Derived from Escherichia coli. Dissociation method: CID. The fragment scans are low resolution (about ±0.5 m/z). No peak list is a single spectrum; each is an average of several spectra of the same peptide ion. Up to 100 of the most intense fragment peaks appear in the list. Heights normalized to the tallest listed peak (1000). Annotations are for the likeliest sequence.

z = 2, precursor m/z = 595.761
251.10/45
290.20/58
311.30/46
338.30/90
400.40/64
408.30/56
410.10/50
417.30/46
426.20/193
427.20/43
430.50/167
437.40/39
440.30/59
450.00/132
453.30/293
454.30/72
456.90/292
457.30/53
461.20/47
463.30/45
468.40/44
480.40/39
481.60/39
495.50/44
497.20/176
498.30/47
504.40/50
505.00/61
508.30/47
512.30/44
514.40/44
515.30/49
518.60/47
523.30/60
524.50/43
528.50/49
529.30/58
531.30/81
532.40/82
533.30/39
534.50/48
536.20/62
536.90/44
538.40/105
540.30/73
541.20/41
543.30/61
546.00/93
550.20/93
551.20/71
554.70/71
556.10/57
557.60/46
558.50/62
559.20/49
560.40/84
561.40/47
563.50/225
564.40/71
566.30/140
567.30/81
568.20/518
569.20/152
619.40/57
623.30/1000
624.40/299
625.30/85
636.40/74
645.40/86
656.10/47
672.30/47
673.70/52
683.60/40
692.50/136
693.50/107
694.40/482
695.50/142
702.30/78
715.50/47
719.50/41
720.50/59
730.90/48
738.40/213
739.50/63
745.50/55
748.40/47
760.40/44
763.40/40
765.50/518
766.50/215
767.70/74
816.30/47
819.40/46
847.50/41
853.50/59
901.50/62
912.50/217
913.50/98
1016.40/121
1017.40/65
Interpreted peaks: 290.20 (y2 +DR), 453.30 (y3 +Y), 566.30 (y4 +L), 623.30 (y5 +G), 694.40 (y6 +A), 765.50 (y7 +A), 912.50 (y8 +M[Oxidation]), 456.90 (y8^2), 538.40 (y9^2 +Y), 426.20 (b3 +DYM[Oxidation]), 497.20 (b4 +A), 568.20 (b5 +A), 625.30 (b6 +G), 738.40 (b7 +L), 901.50 (b8 +Y), 1016.40 (b9 +D), 748.40 (y7-NH3), 550.20 (b5-H2O), 251.10 (a2), 427.20 (b3+i), 454.30 (y3+i), 498.30 (b4+i), 569.20 (b5+i), 624.40 (y5+i), 695.50 (y6+i), 739.50 (b7+i), 766.50 (y7+i), 913.50 (y8+i), 1017.40 (b9+i)
Proposed peptide: DYM[Oxidation]AAGLYDR
Posterior probability: 99%
Molecular formula: C51H75N13O18S
Calculated monoisotopic mass: 1189.5074 Da
Matched intensity: 57%
Cleavages seen: 9 of 9
Organism: Escherichia coli
Residues whose order the peaks leave open: none